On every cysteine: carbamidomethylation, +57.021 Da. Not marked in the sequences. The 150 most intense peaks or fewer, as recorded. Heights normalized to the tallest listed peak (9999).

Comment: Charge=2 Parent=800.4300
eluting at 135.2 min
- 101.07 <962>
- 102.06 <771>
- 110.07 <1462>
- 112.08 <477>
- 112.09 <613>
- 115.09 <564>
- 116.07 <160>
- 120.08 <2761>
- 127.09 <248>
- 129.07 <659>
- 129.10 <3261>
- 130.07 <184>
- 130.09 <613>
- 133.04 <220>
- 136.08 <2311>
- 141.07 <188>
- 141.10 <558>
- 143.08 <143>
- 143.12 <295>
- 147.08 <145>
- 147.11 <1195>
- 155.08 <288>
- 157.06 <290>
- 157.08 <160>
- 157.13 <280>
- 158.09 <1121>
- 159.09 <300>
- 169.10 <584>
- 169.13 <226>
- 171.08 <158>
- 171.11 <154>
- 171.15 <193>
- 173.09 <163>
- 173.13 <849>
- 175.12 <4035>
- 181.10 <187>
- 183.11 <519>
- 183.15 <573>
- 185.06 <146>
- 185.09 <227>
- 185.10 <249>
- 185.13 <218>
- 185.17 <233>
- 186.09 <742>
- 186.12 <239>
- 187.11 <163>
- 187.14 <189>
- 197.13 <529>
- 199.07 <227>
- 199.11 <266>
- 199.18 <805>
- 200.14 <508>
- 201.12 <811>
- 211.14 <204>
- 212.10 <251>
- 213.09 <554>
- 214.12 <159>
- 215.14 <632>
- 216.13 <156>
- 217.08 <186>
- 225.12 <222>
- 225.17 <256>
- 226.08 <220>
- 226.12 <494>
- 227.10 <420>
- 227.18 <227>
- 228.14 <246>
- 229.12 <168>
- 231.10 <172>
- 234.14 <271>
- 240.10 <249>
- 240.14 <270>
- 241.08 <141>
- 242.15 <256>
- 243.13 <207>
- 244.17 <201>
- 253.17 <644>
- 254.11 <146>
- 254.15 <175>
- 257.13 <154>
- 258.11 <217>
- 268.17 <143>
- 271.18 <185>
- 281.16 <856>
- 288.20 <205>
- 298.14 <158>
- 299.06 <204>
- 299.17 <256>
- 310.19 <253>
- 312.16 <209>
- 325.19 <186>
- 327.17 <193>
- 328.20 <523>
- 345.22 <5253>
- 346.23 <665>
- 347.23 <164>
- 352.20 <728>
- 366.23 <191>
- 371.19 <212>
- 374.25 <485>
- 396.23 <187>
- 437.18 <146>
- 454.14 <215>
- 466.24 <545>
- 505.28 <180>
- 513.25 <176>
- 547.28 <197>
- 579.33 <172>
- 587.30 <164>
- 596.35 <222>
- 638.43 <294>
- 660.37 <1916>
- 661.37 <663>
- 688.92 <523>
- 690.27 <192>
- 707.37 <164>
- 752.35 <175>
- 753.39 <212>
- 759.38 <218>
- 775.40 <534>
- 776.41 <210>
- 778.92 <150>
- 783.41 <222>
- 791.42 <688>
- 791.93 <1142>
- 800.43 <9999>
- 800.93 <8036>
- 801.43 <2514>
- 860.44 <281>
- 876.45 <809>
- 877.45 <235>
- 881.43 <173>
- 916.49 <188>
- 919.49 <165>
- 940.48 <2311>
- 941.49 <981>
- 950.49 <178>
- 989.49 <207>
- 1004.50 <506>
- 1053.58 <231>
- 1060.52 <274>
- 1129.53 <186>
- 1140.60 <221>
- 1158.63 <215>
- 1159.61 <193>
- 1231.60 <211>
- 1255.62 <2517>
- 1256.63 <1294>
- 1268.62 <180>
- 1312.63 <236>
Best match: (ac)-RIGNLQTDLSDGLR
Confidence: almost certain, 99%
Calculated monoisotopic mass: 1598.8376 Da
Precursor mass error: +4.9 ppm
From protein: Filamin-B (FLNB, O75369)
Protein positions: 36-49
Protein's organism: Homo sapiens
Labelled peaks:
* 101.07 = imm(Q)
* 112.09 = imm(R-NH3)
* 158.09 = y1-NH3
* 175.12 = y1
* 271.18 = y2-NH3
* 288.20 = y2
* 328.20 = y3-NH3
* 345.22 = y3
* 346.23 = y3 M+1
* 347.23 = y3 M+2
* 352.20 = b3-NH3
* 466.24 = b4-NH3
* 547.28 = y5
* 579.33 = b5-NH3
* 596.35 = b5
* 660.37 = y6
* 661.37 = y6 M+1
* 775.40 = y7
* 776.41 = y7 M+1
* 791.42 = precursor-H2O 2+
* 800.43 = precursor 2+
* 800.93 = precursor 2+ M+1
* 801.43 = precursor 2+ M+2
* 876.45 = y8
* 877.45 = y8 M+1
* 940.48 = b8
* 941.49 = b8 M+1
* 1004.50 = y9
* 1053.58 = b9
* 1140.60 = b10
* 1231.60 = y11
* 1255.62 = b11
* 1256.63 = b11 M+1
* 1312.63 = b12

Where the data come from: Sample source (organism): Homo sapiens. Experimental condition: material: peripheral blood mononuclear cells; treatment: untreated control; extract: nuclear proteins; method: Q Exactive LC-MS/MS. Enzyme used for proteolysis: trypsin. Acquired with HCD fragmentation.